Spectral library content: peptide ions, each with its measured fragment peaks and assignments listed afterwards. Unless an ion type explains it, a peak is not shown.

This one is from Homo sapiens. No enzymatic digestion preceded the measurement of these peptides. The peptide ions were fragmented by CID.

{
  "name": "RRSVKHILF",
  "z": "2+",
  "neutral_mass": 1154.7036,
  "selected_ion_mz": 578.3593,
  "ions": [[223.155, 7, "internal HI-CO"], [251.150, 11, "internal HI"], [296.182, 7, "b2-NH3"], [313.209, 10, "b2"], [373.730, 16, "b6-H2O++"], [430.765, 41, "b7-NH3++"], [439.278, 38, "b7++"], [487.306, 59, "b8-NH3++"], [495.820, 100, "b8++"], [499.310, 11, "b4"], [529.314, 13, "y4"], [610.380, 14, "b5-NH3"], [627.403, 17, "b5"], [843.508, 9, "y7"]]
}
Assignment confidence: high